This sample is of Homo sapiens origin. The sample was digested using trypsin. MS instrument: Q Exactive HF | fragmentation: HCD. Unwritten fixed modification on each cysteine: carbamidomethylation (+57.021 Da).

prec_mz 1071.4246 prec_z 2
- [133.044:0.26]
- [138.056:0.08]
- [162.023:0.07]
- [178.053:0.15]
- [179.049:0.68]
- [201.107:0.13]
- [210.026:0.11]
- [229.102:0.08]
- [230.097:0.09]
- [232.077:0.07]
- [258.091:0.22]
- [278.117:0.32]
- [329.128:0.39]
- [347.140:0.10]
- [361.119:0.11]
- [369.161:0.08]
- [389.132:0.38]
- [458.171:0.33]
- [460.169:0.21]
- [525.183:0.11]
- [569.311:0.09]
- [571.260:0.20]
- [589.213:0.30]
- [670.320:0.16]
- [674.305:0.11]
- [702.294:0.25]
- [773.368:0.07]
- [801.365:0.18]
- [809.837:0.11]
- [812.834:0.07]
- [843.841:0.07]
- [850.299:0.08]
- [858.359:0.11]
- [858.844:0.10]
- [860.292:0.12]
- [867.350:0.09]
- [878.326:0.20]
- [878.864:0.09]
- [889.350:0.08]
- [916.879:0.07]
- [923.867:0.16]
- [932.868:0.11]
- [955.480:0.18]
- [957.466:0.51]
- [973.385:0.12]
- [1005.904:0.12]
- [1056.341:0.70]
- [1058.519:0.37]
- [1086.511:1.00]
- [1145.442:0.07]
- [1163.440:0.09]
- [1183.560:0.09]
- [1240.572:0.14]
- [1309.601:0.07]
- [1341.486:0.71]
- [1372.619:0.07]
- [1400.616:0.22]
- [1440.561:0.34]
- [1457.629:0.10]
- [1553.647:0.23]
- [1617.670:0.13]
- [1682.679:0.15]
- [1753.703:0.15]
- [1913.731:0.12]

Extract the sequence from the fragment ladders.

Precursor at m/z 1071.4246 and 2+, hence neutral mass 2140.835 Da.

y ions, from the C-terminus, starting at water plus a proton (19.018):
y1 179.049: +160.031 = C(+57.02)
y2 278.117: +99.068 = V
y4 525.183: +247.066 = a mass that would fit C(+57.02) + S
y? 1056.341: +531.158 = an open gap
y? 1341.486: +285.145 = a mass that would fit E + R, or V + W
y? 1440.561: +99.075 = V
y? 1553.647: +113.086 = L/I
y? 1682.679: +129.032 = E
y? 1753.703: +71.024 = A
y? 1913.731: +160.028 = C(+57.02)
Difference between MH+ and the last y ion: 228.11 = a mass that would fit D + L/I, or E + V, or M + P

b series | from N-terminus | start H+ (1.007):
b2 229.102: +228.095 = a mass that would fit D + L/I, or E + V, or M + P, or N + N
b3 389.132: +160.030 = C(+57.02)
b4 460.169: +71.037 = A
b5 589.213: +129.044 = E
b6 702.294: +113.081 = L/I
b7 801.365: +99.071 = V
b8 957.466: +156.101 = R
b9 1086.511: +129.045 = E
b10 1183.560: +97.049 = P
b11 1240.572: +57.012 = G
b12 1400.616: +160.044 = C(+57.02)
b13 1457.629: +57.013 = G
b14 1617.670: +160.041 = C(+57.02)

Combined: [gap 228.095]CAELVREPGCGC[gap 247.066]VC. These steps give only the mass of each gap. Each L may be isoleucine.

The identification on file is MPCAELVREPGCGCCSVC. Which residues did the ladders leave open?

228.095: MP, 228.093 by calculation
247.066: C(cam)S, 247.063 by calculation
The whole peptide comes to 2140.829 Da, against 2140.835 measured.

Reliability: confident
What each peak is:
* 1086.511 = b9
* 1341.486 = y11
* 1056.341 = y9
* 179.049 = y1
* 957.466 = b8
* 329.128 = int. PCA
* 389.132 = b3
* 1058.519 = a9
* 1440.561 = y12
* 458.171 = int. PCAE
* 278.117 = y2
* 589.213 = b5
* 133.044 = C(cam) immonium
* 702.294 = b6
* 1553.647 = y13
* 258.091 = int. PC
* 1400.616 = b12
* 460.169 = b4
* 571.260 = int. PCAEL
* 801.365 = b7
* 670.320 = int. PCAELV
* 923.867 = b16-H2O++
* 1753.703 = y15
* 1682.679 = y14
* 1240.572 = b11
* 1617.670 = b14
* 201.107 = a2
* 973.385 = b17-H2O++
* 1913.731 = y16
* 1005.904 = y17++
* 525.183 = y4
* 932.868 = b16++
* 361.119 = int. CAE
* 674.305 = a6
* 1457.629 = b13
* 347.140 = y3-H2O
* 230.097 = int. PC-CO
* 1183.560 = b10
* 889.350 = b15++
* 229.102 = b2
* 773.368 = a7
* 232.077 = int. CA
* 1372.619 = a12